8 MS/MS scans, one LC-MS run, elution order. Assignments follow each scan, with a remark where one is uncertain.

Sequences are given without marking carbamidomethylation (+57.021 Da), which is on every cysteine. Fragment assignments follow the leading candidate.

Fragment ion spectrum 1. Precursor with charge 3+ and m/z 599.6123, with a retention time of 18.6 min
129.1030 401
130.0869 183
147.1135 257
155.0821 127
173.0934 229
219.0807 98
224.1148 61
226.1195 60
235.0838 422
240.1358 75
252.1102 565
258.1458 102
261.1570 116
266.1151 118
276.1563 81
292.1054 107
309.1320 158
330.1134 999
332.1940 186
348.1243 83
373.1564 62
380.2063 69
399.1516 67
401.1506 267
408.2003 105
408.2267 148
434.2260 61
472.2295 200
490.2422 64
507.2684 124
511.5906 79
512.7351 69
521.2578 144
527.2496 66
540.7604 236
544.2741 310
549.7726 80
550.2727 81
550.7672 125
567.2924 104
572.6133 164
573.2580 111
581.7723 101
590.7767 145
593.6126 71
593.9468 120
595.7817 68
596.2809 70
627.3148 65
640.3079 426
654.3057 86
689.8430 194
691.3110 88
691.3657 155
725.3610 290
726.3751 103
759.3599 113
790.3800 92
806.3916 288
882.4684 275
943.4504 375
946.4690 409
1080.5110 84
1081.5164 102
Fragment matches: 147.1135 (y1), 276.1563 (y2), 434.2260 (y4), 521.2578 (y5), 691.3657 (y7), 806.3916 (y8), 943.4504 (y9), 472.2295 (y9^2+), 1080.5110 (y10), 540.7604 (y10^2+), 640.3079 (y12^2+), 689.8430 (y13^2+), 725.3610 (y14^2+), 348.1243 (b3), 129.1030 (y1-18), 130.0869 (y1-17), 258.1458 (y2-18), 595.7817 (y11-18^2+), 596.2809 (y11-17^2+), 330.1134 (b3-18), 401.1506 (b4-18), 173.0934 (a2), 593.6126 (precursor-18^3+), 219.0807 (int AM(+15.99)), 593.9468 (precursor-18^3+ iso1), 1081.5164 (y10 iso1)
Possible sequences:
1. EAM(+15.99)AVAQHHDAVSGTEK | 99%
Theoretical neutral mass: 1795.8159 Da; Mass error: -0.5 ppm; Protein's organism: Sparus aurata; Neutral mass: 1795.815 Da

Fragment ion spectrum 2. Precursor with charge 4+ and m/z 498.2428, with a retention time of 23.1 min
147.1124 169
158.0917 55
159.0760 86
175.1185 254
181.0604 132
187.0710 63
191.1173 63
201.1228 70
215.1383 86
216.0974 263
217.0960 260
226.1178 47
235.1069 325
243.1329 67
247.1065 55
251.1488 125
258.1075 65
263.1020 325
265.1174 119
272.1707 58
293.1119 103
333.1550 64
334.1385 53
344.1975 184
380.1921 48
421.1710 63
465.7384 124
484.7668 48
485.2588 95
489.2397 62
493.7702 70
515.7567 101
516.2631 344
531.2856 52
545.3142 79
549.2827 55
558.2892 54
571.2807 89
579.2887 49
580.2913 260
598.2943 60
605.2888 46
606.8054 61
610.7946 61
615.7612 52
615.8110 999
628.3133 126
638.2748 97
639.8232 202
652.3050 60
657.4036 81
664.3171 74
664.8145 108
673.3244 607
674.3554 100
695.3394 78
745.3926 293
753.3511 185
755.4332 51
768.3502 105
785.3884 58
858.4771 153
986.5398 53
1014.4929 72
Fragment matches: 147.1124 (y1), 515.7567 (y10^2+), 628.3133 (y12^2+), 251.1488 (b2), 380.1921 (b3), 638.2748 (b5)
Possible sequences:
1. LHEEEPPQNMRPGAAGEK | 90%
Theoretical neutral mass: 1988.9374 Da; Mass error: +2.3 ppm; Protein's organism: Sparus aurata; Neutral mass: 1988.942 Da
Likely also present: SQYEQLAEQNRK (3+, m/z 498.58): 216.0974 (b2), 545.3142 (y4), 674.3554 (y5), 745.3926 (y6), 858.4771 (y7), 986.5398 (y8)

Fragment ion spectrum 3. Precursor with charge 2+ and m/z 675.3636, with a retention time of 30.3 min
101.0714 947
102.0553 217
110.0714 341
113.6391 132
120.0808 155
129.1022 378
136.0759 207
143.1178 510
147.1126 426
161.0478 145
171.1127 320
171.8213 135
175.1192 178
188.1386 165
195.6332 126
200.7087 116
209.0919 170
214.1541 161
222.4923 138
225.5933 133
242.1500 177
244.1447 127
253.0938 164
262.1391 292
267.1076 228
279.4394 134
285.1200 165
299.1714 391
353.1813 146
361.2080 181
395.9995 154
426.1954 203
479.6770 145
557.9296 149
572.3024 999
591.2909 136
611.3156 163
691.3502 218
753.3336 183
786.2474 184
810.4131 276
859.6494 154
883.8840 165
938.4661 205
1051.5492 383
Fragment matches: 147.1126 (y1), 262.1391 (y2), 361.2080 (y3), 572.3024 (y5), 810.4131 (y7), 938.4661 (y8), 1051.5492 (y9), 171.1127 (b2), 299.1714 (b3), 129.1022 (y1-18), 691.3502 (y6-18), 143.1178 (a2), 214.1541 (int LQ-28), 242.1500 (int LQ), 426.1954 (int PNVD), 101.0714 (imm. Q), 110.0714 (imm. H)
Possible sequences:
1. GLQLQTHPNVDK | 99%
Theoretical neutral mass: 1348.7099 Da; Mass error: +2.0 ppm; Protein's organism: Sparus aurata; Neutral mass: 1348.713 Da

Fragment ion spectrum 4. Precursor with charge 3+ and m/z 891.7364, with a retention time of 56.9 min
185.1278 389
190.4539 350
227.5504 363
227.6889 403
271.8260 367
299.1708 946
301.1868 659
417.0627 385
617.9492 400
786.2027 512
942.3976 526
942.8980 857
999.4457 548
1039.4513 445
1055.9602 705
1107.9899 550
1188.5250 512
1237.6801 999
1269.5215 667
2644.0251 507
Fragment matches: 301.1868 (y3), 1269.5215 (y11), 942.3976 (y17^2+), 1055.9602 (y19^2+), 185.1278 (b2), 299.1708 (b3), 942.8980 (y17^2+ iso1)
Possible sequences:
1. LANYTNLTQGAQEHEEAEEDEGPK | 90%
Theoretical neutral mass: 2672.1838 Da; Mass error: +1.3 ppm; Protein's organism: Sparus aurata; Neutral mass: 2672.187 Da

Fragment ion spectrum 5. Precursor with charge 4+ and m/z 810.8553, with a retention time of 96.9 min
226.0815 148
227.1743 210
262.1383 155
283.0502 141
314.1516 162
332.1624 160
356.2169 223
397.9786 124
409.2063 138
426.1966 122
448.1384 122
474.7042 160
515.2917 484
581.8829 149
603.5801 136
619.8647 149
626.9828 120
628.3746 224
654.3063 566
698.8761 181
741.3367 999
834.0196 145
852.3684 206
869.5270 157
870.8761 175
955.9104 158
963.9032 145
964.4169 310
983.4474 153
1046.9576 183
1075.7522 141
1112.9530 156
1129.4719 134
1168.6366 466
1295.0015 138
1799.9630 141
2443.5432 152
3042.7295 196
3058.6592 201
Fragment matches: 262.1383 (y2), 409.2063 (y3), 654.3063 (y6), 741.3367 (y7), 983.4474 (y9), 332.1624 (b3), 870.8761 (b14^2+), 963.9032 (b16^2+), 1129.4719 (b19^2+), 834.0196 (b21^3+), 852.3684 (y8-17), 426.1966 (y8-18^2+), 314.1516 (b3-18)
Possible sequences:
1. MTVAHMWFDNQIHEADTTENQSGTSFDK | 90%
Theoretical neutral mass: 3239.3924 Da; Mass error: -0.1 ppm; Protein's organism: Sparus aurata; Neutral mass: 3239.392 Da

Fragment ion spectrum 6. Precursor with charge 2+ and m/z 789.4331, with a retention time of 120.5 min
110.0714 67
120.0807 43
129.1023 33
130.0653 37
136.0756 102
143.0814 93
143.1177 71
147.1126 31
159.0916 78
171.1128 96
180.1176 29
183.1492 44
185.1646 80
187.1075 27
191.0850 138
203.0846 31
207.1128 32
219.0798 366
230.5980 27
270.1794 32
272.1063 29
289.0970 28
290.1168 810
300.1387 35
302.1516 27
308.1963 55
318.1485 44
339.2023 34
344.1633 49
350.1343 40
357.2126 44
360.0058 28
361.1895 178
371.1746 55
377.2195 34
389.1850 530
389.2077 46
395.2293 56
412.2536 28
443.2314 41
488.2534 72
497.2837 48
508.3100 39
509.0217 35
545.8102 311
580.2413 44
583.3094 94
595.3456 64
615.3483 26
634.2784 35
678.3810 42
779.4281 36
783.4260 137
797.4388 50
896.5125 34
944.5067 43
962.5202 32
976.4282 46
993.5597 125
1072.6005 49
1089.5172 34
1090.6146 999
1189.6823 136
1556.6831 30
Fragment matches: 147.1126 (y1), 395.2293 (y3), 583.3094 (y5), 783.4260 (y7), 896.5125 (y8), 993.5597 (y9), 497.2837 (y9^2+), 1090.6146 (y10), 545.8102 (y10^2+), 1189.6823 (y11), 595.3456 (y11^2+), 219.0798 (b2), 290.1168 (b3), 389.1850 (b4), 488.2534 (b5), 129.1023 (y1-18), 377.2195 (y3-18), 678.3810 (y6-18), 1072.6005 (y10-18), 272.1063 (b3-18), 371.1746 (b4-18), 191.0850 (a2), 361.1895 (a4), 143.1177 (int AV-28), 171.1128 (int AV), 203.0846 (int MA), 270.1794 (int AVV), 302.1516 (int MAV), 308.1963 (int PPI), 508.3100 (int PPISL), 120.0807 (imm. F)
Possible sequences:
1. SMAVVPPISLSTTFK | 99%
Theoretical neutral mass: 1576.8535 Da; Mass error: -1.2 ppm; Protein's organism: Sparus aurata; Neutral mass: 1576.852 Da

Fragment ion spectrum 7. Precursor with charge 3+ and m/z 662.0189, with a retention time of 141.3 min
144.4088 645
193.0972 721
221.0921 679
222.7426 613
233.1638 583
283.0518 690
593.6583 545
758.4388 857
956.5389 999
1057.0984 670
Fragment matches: 758.4388 (y7), 956.5389 (y9), 221.0921 (b2), 193.0972 (a2)
Possible sequences:
1. GYIFLEYAAPTQALEAVK | 60%
Neutral mass: 1983.035 Da

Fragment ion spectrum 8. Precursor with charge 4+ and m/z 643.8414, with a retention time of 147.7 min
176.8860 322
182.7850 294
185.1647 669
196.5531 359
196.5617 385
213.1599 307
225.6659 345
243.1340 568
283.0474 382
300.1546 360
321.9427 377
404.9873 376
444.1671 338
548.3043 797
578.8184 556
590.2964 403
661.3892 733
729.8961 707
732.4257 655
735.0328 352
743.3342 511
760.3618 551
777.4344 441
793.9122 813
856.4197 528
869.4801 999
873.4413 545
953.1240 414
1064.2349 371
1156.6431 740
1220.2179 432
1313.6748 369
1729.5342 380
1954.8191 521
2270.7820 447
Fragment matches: 548.3043 (y5), 661.3892 (y6), 732.4257 (y7), 869.4801 (y8), 1156.6431 (y11), 578.8184 (y11^2+), 793.9122 (y15^2+), 213.1599 (b2), 760.3618 (b7), 873.4413 (b8), 743.3342 (b7-17), 856.4197 (b8-17), 185.1647 (a2), 243.1340 (int IE), 300.1546 (int IEG)
Possible sequences:
1. VINDNFGIIEGLMSTVHAITATQK | 90%
Theoretical neutral mass: 2571.3367 Da; Mass error: -0.1 ppm; Protein's organism: Sparus aurata; Neutral mass: 2571.336 Da

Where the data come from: Source organism: Sparus aurata. Experimental condition: material: liver; trial: overcrowding; time: 54 days. enzyme=trypsin. Instrument of acquisition: Q Exactive.